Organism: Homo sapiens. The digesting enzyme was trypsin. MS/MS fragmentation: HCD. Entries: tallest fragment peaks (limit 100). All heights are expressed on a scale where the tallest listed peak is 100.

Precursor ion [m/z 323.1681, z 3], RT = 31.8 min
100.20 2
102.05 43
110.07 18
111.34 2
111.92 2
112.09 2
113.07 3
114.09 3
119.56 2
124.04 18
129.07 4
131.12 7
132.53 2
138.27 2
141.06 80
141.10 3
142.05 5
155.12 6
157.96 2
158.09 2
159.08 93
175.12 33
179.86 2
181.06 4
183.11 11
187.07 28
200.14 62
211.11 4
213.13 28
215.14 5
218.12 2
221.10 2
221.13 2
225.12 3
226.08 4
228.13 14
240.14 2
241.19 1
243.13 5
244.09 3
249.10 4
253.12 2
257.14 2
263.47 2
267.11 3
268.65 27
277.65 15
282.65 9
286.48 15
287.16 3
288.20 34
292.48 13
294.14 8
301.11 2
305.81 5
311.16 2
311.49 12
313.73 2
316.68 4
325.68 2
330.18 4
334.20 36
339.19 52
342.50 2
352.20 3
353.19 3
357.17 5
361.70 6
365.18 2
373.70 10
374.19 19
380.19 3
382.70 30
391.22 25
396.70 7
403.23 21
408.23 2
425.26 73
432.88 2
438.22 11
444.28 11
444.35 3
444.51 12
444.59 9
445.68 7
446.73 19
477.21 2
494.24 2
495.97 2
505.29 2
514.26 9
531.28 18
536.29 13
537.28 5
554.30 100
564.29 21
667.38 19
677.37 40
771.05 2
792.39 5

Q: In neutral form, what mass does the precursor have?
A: It is 966.482 Da, since (m/z − 1.00728) × 3 gives that value.

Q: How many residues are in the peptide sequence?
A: Peptide length = 8 residues.

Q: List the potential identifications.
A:
1. GENLEHLR: 99%

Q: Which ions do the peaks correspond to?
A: [(175.12, "y1"), (288.20, "y2"), (425.26, "y3"), (213.13, "y3^2+"), (554.30, "y4"), (277.65, "y4^2+"), (667.38, "y5"), (334.20, "y5^2+"), (391.22, "y6^2+"), (187.07, "b2"), (301.11, "b3"), (158.09, "y1-NH3"), (408.23, "y3-NH3"), (536.29, "y4-H2O"), (537.28, "y4-NH3"), (268.65, "y4-H2O^2+"), (325.68, "y5-NH3^2+"), (382.70, "y6-NH3^2+"), (446.73, "y7-H2O^2+"), (159.08, "a2"), (200.14, "internal NL-CO"), (215.14, "internal LE-CO"), (225.12, "internal LE-H2O"), (226.08, "internal EN-H2O"), (228.13, "internal NL"), (243.13, "internal LE"), (244.09, "internal EN"), (249.10, "internal EH-H2O"), (267.11, "internal EH"), (357.17, "internal ENL"), (380.19, "internal LEH"), (102.05, "immonium E"), (110.07, "immonium H"), (112.09, "immonium R-NH3")]

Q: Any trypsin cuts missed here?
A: None present.